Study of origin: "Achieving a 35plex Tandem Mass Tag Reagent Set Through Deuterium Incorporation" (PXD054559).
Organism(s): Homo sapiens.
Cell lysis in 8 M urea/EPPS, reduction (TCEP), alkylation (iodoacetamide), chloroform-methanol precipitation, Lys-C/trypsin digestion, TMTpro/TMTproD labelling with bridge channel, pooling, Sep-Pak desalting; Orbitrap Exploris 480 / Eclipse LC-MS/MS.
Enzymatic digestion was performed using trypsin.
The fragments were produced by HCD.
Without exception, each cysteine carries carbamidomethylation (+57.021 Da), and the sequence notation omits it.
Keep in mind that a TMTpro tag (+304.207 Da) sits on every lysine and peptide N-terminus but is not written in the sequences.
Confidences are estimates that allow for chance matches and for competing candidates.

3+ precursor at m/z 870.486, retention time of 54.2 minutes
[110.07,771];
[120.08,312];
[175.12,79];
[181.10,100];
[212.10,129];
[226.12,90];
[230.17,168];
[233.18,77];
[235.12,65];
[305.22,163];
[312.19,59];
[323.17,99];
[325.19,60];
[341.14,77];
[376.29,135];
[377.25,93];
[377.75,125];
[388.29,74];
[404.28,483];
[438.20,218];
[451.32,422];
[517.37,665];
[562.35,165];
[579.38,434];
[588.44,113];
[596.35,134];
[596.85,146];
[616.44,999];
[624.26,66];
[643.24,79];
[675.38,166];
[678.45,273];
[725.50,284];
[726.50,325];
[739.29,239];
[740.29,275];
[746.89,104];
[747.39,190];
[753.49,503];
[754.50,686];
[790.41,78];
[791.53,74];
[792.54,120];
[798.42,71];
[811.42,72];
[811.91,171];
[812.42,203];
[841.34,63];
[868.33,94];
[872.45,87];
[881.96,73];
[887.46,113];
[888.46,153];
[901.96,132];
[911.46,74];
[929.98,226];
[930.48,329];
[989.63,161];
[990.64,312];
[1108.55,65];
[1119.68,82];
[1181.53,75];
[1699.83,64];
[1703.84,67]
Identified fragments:
110.07  H immonium
226.12  int. PQ
235.12  int. HP
305.22  tag ion
312.19  int. PTL
323.17  int. PPQ
341.14  int. PQD
376.29  a1
377.25  b4 2+
404.28  b1
438.20  int. PPQD
451.32  y1
517.37  b2
562.35  y2-NH3
579.38  y2
588.44  a3
616.44  b3
624.26  int. PPQDGE
678.45  y3
725.50  a4
753.49  b4
791.53  y4
989.63  y6
Suggested sequence: VLVHPPQDGEDEPTLVQK
Assignment confidence: 0.99
PTMs: only the fixed ones; Chemical formula: C104[13C]14H191N25[15N]4O36; Calculated mass: 2608.4358 Da; Explained intensity: 51%; Bonds covered: 9 of 17; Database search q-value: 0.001; Protein match: ATP-dependent Clp protease proteolytic subunit, mitochondrial (CLPP, Q16740); Observed mass: 2608.436 Da